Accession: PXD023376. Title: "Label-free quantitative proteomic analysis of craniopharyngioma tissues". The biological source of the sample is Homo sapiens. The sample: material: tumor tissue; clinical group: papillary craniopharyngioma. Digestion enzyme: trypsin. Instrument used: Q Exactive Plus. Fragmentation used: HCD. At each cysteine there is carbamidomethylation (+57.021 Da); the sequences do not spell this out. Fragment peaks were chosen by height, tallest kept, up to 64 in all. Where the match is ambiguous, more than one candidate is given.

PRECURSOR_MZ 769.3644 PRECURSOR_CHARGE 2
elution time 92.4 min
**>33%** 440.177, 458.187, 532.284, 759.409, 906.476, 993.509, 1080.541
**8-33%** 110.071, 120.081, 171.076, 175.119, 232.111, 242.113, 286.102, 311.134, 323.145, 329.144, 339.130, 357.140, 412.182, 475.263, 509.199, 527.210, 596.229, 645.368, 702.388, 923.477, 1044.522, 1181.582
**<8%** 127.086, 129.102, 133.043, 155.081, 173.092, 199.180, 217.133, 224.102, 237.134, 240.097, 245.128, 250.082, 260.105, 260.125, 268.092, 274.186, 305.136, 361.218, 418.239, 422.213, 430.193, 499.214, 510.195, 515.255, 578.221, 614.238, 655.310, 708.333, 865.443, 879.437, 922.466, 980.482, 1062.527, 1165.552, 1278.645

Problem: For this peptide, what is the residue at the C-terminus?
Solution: Arginine, written R.

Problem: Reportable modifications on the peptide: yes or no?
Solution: Yes. Present: cyclisation to pyroglutamate on the N-terminus.

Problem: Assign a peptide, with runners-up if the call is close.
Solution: [-17.0265]-QSSATSSFGGLGGGSVR (99%)

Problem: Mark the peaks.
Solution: 759.409 = y9; 532.284 = y6; 458.187 = b5; 1080.541 = y12; 906.476 = y10; 993.509 = y11; 440.177 = b5-18; 702.388 = y8; 357.140 = b4; 175.119 = y1; 527.210 = b6-18; 339.130 = b4-18; 329.144 = a4; 475.263 = y5; 171.076 = a2; 120.081 = F immonium; 286.102 = b3; 1181.582 = y13; 242.113 = int(SAT-18); 645.368 = y7; 361.218 = y3; 430.193 = a5; 268.092 = b3-18; 173.092 = int(AT); 260.125 = int(SAT); 274.186 = y2; 515.255 = y6-17; 418.239 = y4; 1062.527 = y12-18; 614.238 = b7-18; 155.081 = int(AT-18)
Looks chimeric with: GQHVPGSPFQFTVGPLGEGGAHK/3 at m/z 768.72, with 323.145 = b3; 422.213 = b4; 655.310 = y7; 922.466 = y10